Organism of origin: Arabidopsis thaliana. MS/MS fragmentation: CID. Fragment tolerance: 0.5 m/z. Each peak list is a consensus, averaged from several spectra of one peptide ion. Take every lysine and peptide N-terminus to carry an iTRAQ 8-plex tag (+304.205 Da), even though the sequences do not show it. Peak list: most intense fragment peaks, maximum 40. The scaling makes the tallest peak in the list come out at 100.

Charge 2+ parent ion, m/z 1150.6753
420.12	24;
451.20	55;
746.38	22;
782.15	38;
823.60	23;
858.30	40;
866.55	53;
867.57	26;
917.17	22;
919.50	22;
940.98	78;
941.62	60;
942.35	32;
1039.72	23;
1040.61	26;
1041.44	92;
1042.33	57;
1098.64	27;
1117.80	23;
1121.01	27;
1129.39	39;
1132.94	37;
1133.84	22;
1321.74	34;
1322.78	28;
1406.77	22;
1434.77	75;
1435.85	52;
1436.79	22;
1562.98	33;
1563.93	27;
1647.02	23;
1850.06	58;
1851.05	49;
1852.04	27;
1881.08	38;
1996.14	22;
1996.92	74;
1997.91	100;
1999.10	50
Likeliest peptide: DRPFVTSTIIGATSVK
Reliability: probable, 90%
Modified residues: only the fixed ones; Calculated mass: 2299.3361 Da; Backbone bonds with an ion: 7 of 15
Explained peaks: 451.20 y1, 866.55 y6, 1881.08 y15, 940.98 y15++, 420.12 b1, 919.50 b5, 1321.74 b9, 1434.77 b10, 746.38 b11++, 1562.98 b12, 782.15 b12++, 1850.06 b15, 1647.02 b13-NH3, 823.60 b13-H2O++, 1406.77 a10, 867.57 y6 13C, 1322.78 b9 13C, 1435.85 b10 13C, 1563.93 b12 13C, 1851.05 b15 13C